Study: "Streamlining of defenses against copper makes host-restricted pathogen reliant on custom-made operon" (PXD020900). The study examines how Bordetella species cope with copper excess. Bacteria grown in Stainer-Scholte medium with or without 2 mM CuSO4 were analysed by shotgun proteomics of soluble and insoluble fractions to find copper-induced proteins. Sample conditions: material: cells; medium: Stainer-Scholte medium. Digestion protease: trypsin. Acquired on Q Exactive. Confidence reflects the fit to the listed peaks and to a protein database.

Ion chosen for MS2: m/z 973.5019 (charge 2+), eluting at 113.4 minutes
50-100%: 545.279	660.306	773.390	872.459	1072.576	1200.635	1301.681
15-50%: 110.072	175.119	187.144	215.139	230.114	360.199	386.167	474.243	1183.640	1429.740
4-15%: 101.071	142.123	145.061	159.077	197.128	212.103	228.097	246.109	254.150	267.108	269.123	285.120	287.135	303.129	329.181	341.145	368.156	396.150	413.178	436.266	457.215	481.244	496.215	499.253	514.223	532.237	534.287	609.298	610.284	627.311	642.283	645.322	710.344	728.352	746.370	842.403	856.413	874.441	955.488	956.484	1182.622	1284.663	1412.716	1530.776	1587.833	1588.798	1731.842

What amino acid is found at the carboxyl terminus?
R (arginine).

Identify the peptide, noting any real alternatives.
#1 LTGSGTQTQVTVLDANGQR, 0.99

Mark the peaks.
101.07: Imm-Q, 145.06: int GS, 159.08: int TG, 175.12: y1, 187.14: a2, 197.13: b2-18, 212.10: int TQ-18, 215.14: b2, 228.10: int TGS-18, 230.11: int TQ, 246.11: int TGS, 254.15: b3-18, 269.12: int GTQ-18, 287.14: int GTQ, 303.13: int TGSG, 329.18: int TQV, 360.20: y3, 457.22: y4-17, 474.24: y4, 499.25: b6-18, 545.28: y5, 627.31: b7-18, 645.32: b7, 660.31: y6, 728.35: b8-18, 746.37: b8, 773.39: y7, 856.41: b9-18, 872.46: y8, 955.49: b10-18, 956.48: b10-18 isotope, 1072.58: y10, 1182.62: y11-18, 1200.64: y11, 1284.66: y12-17, 1301.68: y12, 1412.72: y13-17, 1429.74: y13, 1530.78: y14